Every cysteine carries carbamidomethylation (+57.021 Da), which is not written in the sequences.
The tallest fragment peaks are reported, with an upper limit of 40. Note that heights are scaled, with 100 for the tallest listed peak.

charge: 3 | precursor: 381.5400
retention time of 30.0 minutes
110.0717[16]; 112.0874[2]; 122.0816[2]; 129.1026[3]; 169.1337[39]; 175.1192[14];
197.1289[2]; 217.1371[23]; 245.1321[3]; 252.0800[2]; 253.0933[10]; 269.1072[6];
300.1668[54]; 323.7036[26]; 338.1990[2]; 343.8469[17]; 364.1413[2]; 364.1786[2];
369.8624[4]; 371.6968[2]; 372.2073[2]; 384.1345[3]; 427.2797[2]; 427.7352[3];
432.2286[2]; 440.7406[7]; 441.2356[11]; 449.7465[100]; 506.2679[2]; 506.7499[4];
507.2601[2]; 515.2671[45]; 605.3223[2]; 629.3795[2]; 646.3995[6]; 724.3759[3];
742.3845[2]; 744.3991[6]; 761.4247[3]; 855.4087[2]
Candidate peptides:
* LMHDTTLRR	probable, 90%
Molecular formula: C47H83N17O14S | Calculated mass: 1141.6026 Da | Protein's organism: Homo sapiens | Measured neutral mass: 1141.598 Da
Fragment assignments: 110.0717 imm(H), 112.0874 imm(R-17), 175.1192 y1, 217.1371 a2, 245.1321 b2, 253.0933 internal-HD, 269.1072 internal-MH, 300.1668 y7^3, 323.7036 y5^2, 343.8469 y8^3, 364.1786 b3-18, 372.2073 y6-18^2, 384.1345 internal-MHD, 427.2797 y3-17, 440.7406 y7-18^2, 441.2356 y7-17^2, 449.7465 y7^2, 506.7499 y8-17^2, 515.2671 y8^2, 629.3795 y5-17, 646.3995 y5, 744.3991 y6-17, 761.4247 y6

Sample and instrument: The biological material was derived from Homo sapiens. Spectra were acquired by HCD fragmentation.